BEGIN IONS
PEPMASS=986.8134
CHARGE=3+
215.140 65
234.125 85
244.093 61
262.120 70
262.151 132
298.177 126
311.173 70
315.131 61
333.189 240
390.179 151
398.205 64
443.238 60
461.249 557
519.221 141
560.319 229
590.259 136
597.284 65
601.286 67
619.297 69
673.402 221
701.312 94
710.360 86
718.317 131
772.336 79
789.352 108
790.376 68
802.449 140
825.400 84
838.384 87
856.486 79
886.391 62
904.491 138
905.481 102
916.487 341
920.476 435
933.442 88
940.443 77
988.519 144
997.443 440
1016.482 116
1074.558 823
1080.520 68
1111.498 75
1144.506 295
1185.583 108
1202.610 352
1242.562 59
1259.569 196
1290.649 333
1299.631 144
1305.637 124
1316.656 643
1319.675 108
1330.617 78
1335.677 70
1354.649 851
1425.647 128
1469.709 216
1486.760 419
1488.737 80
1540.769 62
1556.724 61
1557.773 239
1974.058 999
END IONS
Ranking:
1. NFQEAQANLNEAAAGLNQSANELVQASR (secure)
PTMs: none
Share of listed intensity explained: 48%
Backbone bonds with an ion: 20 of 27
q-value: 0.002
Precursor neutral mass: 2957.418 Da
Residues the ladder does not order: N1-F2, N8-L9, N10-E11, G15-L16, S19-A20, S27-R28
Matched peaks: 262.151 y2, 333.189 y3, 461.249 y4, 560.319 y5, 673.402 y6, 802.449 y7, 916.487 y8, 1074.558 y10, 1202.610 y11, 1316.656 y12, 1486.760 y14, 262.120 b2, 390.179 b3, 519.221 b4, 590.259 b5, 718.317 b6, 789.352 b7, 1016.482 b9, 1259.569 b11, 1330.617 b12, 443.238 y4-H2O, 1185.583 y11-NH3, 1299.631 y12-NH3, 1540.769 y15-NH3, 234.125 a2, 244.093 internal NE, 315.131 internal NEA

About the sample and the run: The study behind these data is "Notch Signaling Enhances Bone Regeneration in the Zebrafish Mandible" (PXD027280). The analysed material came from Danio rerio. The sample: material: regenerating mandible tissue. The digesting enzyme was trypsin. The measurements were made on Q Exactive HF. Multiply charged fragments may be listed at their singly charged m/z, since the data were charge-deconvoluted.